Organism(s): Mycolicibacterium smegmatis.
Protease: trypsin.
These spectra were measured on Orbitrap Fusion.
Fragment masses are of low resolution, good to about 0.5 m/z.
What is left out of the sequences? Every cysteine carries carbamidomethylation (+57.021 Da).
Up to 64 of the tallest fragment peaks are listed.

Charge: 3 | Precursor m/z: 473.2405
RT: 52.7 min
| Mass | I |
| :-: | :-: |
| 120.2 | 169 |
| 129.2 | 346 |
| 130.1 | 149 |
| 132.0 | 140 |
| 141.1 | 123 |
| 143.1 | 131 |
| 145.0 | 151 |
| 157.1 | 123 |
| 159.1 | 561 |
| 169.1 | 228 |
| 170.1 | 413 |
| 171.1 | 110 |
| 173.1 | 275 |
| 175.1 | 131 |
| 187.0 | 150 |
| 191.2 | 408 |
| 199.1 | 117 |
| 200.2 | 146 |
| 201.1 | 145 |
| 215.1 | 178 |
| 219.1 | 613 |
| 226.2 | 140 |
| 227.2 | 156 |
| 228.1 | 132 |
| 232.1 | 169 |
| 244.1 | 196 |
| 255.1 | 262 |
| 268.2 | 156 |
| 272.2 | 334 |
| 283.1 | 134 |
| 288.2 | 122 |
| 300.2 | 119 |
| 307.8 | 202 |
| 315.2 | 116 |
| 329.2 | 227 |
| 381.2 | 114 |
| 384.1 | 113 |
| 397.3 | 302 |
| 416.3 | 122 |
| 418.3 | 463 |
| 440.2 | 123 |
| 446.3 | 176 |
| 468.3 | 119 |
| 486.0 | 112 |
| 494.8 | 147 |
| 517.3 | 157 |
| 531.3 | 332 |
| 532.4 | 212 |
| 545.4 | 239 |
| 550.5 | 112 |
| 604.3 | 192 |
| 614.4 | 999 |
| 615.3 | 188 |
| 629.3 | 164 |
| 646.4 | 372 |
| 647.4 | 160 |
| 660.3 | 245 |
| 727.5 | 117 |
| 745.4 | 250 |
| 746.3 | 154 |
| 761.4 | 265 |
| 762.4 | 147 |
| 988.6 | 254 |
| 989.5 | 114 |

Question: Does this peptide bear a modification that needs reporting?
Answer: Modifications to report: none.

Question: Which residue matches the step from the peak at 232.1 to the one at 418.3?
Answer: The gap equals 186.2 and corresponds to tryptophan (W), which has a residue mass of 186.1.

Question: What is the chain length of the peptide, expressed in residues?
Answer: Residue count: 13.

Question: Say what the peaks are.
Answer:
175.1  y1
232.1  y2
418.3  y3
531.3  y4
646.4  y5
745.4  y6
988.6  y8
494.8  y8^2+
397.3  y10^3+
173.1  b2
215.1  y2-17
629.3  y5-17
145.0  a2
159.1  W immonium
647.4  y5 isotope
746.3  y6 isotope
989.5  y8 isotope

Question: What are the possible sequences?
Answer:
* DGGTVDKVDIWGR: secure, 99%

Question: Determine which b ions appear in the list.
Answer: b2.

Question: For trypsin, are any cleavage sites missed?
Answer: 1; cleavage was missed after K7.

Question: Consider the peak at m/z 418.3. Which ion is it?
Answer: m/z: 418.3 | Ion: y3 | Description: the last 3 residues (WGR), charge 1+

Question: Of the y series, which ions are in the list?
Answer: y1, y2, y3, y4, y5, y6, y8 and y10.